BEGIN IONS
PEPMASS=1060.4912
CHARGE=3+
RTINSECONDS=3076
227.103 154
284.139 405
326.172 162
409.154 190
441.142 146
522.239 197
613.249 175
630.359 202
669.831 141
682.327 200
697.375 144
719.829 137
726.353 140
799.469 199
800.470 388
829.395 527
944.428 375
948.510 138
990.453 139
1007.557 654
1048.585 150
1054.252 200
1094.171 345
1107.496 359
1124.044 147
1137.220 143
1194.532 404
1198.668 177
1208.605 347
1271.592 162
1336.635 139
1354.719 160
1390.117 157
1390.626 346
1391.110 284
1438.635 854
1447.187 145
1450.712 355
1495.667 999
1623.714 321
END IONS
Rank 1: (ac)-MTKPPVQEM(ox)VDELQGPFSYDFSYWAR
Conf.: tentative
Could also be: (ac)-M(ox)TKPPVQEMVDELQGPFSYDFSYWAR [doubtful]
Observed mass: 3178.452 Da
Ions assigned (top candidate): 682.327 y5; 829.395 y6; 944.428 y7; 1107.496 y8; 1194.532 y9; 1438.635 y11; 719.829 y11²⁺; 1495.667 y12; 1623.714 y13

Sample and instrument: Organism: Homo sapiens. Recorded for this sample: run type: fraction series; strain: Hep3B; material: cells; health: hepatocellular carcinoma; method: Q Exactive, data-dependent LC-MS/MS; fraction: fraction 16. The method of fragmentation was HCD.